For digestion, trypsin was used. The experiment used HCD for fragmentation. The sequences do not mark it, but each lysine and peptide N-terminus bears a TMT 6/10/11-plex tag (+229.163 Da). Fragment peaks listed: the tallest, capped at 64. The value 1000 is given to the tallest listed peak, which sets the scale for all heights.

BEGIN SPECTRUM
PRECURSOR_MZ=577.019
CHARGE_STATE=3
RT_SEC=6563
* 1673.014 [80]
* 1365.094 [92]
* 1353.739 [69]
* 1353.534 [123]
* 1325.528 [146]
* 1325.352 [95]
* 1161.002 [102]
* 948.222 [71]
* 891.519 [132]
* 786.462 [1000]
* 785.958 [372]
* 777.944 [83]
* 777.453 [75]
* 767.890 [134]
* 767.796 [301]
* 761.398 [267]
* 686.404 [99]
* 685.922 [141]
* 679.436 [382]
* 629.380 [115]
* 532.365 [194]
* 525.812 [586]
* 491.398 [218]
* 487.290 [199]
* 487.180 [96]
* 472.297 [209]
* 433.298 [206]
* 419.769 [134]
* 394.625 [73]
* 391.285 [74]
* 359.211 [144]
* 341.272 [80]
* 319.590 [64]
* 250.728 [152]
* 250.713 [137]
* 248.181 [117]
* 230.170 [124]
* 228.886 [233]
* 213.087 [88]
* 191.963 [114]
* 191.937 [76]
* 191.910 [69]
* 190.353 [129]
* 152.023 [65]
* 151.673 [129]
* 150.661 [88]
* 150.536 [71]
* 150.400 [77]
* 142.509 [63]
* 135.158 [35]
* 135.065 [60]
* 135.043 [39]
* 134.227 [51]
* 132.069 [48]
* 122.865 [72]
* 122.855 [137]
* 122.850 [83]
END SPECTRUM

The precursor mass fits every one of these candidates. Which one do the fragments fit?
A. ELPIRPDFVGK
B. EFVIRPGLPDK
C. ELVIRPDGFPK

Answer A: ELPIRPDFVGK. Per candidate, the matched b and y ions number 10 for A, 2 for B and 4 for C.

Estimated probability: 0.99
Annotation: 230.17 = cleaved tag; 359.21 = b1; 419.77 = b5^2; 433.30 = y2; 472.30 = b2; 525.81 = b7^2; 532.37 = y3; 629.38 = y9^2; 679.44 = y4; 685.92 = y10^2; 891.52 = y6